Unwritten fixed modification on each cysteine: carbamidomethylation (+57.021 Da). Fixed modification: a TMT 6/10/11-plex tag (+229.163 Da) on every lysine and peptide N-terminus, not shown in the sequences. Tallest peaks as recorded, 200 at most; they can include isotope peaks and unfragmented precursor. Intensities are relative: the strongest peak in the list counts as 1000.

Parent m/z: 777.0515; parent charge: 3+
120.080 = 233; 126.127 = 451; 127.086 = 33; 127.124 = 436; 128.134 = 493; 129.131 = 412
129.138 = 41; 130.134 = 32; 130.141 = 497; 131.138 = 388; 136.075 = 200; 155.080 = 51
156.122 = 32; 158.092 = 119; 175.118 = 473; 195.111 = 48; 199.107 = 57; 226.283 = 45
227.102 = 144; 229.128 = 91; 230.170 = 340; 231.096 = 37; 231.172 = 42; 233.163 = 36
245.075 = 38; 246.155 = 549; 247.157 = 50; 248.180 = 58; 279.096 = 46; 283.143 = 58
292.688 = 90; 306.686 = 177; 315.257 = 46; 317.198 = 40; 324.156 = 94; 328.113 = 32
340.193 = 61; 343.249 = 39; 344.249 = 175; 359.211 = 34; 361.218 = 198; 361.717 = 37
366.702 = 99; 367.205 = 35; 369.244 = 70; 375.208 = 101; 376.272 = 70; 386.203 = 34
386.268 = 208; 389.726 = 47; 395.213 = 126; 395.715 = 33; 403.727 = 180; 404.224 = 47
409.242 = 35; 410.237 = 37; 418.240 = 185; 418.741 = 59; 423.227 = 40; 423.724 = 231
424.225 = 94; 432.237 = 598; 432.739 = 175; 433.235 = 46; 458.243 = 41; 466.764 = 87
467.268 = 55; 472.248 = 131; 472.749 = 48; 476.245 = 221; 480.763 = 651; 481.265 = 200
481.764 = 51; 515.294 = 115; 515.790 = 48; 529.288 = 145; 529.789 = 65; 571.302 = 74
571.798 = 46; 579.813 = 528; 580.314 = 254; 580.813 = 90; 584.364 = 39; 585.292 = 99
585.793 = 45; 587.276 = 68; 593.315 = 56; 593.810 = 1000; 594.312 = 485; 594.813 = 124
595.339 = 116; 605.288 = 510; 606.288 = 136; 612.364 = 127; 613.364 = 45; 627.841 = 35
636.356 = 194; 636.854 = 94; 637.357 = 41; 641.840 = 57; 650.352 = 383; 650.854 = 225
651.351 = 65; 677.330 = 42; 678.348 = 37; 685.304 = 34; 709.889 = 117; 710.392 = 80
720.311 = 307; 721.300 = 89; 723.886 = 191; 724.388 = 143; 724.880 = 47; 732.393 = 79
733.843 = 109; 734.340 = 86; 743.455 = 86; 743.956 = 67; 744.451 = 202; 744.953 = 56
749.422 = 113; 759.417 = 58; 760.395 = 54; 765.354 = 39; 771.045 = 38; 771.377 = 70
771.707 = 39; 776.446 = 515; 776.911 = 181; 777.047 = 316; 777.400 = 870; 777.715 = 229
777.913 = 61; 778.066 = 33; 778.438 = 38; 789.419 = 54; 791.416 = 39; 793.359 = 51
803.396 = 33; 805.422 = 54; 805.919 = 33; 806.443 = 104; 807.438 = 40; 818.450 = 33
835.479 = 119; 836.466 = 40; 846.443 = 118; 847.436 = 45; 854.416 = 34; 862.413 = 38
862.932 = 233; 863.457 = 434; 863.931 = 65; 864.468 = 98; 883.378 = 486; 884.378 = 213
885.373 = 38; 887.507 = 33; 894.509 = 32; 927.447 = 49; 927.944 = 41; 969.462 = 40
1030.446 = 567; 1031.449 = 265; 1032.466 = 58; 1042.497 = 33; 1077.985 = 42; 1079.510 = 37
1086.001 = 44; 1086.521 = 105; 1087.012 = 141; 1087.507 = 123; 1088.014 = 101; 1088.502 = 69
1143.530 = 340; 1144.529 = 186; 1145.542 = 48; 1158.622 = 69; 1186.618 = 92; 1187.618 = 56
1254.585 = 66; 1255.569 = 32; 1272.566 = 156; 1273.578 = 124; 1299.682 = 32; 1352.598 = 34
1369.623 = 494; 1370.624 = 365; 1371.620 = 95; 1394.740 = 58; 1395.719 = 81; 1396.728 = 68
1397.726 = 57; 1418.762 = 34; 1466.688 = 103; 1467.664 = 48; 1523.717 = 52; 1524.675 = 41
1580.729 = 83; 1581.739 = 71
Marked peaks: 175.118 is y1 +R, 246.155 is y2 +A, 476.245 is y4 +TE, 605.288 is y5 +E, 720.311 is y6 +D, 883.378 is y7 +Y, 1030.446 is y8 +F, 1143.530 is y9 +L, 1272.566 is y10 +E, 1369.623 is y11 +P, 1466.688 is y12 +P, 733.843 is y12++, 1580.729 is y14 +GG, 386.268 is b1 +R, 612.364 is b3 +PE, 306.686 is b3++, 749.422 is b4 +H, 806.443 is b5 +G, 403.727 is b5++, 432.237 is b6++ +G, 480.763 is b7++ +P, 529.288 is b8++ +P, 1186.618 is b9 +E, 593.810 is b9++, 650.352 is b10++ +L, 723.886 is b11++ +F, 805.422 is b12++ +Y, 862.932 is b13++ +D, 927.447 is b14++ +E, 1042.497 is b16++ +TE, 158.092 is y1-NH3, 229.128 is y2-NH3, 587.276 is y5-H2O, 1352.598 is y11-NH3, 595.339 is b3-NH3, 732.393 is b4-NH3, 366.702 is b4-NH3++, 789.419 is b5-NH3, 395.213 is b5-NH3++, 846.443 is b6-NH3, 423.227 is b6-H2O++, 423.724 is b6-NH3++, 472.248 is b7-NH3++, 585.292 is b9-NH3++, 641.840 is b10-NH3++, 854.416 is b13-NH3++, 969.462 is b15-NH3++, 584.364 is a3, 1158.622 is a9, 771.045 is precursor-H2O+++, 771.377 is precursor-NH3+++, 777.047 is precursor+++, 127.086 is internal-GP-CO, 155.080 is internal-GP, 195.111 is internal-PP, 199.107 is internal-PE-CO, 227.102 is internal-PE, 231.096 is internal-ET, 245.075 is internal-DE, 279.096 is internal-YD, 324.156 is internal-PPE, 424.225 is internal-LFY, 120.080 is imm(F), 136.075 is imm(Y), 230.170 is tag ion, 126.127 is tag reporter, 127.124 is tag reporter, 128.134 is tag reporter, 129.131 is tag reporter, 129.138 is tag reporter, 130.134 is tag reporter, 130.141 is tag reporter, 131.138 is tag reporter, 231.172 is tag ion isotope, 247.157 is y2 isotope, 367.205 is b4-NH3++ isotope, 395.715 is b5-NH3++ isotope, 404.224 is b5++ isotope, 432.739 is b6++ isotope, 472.749 is b7-NH3++ isotope, 481.265 is b7++ isotope, 481.764 is b7++ 2nd isotope, 529.789 is b8++ isotope, 585.793 is b9-NH3++ isotope, 594.312 is b9++ isotope, 594.813 is b9++ 2nd isotope, 606.288 is y5 isotope, 613.364 is b3 isotope, 650.854 is b10++ isotope, 651.351 is b10++ 2nd isotope, 724.388 is b11++ isotope, 734.340 is y12++ isotope, 771.707 is precursor-NH3+++ isotope, 805.919 is b12++ isotope, 884.378 is y7 isotope, 927.944 is b14++ isotope, 1031.449 is y8 isotope, 1144.529 is y9 isotope, 1145.542 is y9 2nd isotope, 1187.618 is b9 isotope, 1273.578 is y10 isotope, 1370.624 is y11 isotope, 1371.620 is y11 2nd isotope, 1581.739 is y14 isotope
Interpretation: RPEHGGPPELFYDETEAR (prob. 99%)
Calculated mass: 2328.1338 Da | Error: -0.5 ppm | Intensity explained: 68% | Backbone bonds with an ion: 15 of 17 | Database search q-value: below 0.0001 | Protein match: 18S rRNA (guanine-N(7))-methyltransferase (BUD23, O43709) | Taxon: Homo sapiens | Observed mass: 2328.133 Da

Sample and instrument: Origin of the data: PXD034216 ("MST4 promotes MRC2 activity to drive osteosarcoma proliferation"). Organism: Homo sapiens. The sample: strain: SaOS-2; material: osteosarcoma cells; tmt mix: MST4 overexpression and empty vector control, three replicates each. Digestion protease: trypsin. Instrument and fragmentation method: Orbitrap Fusion, HCD.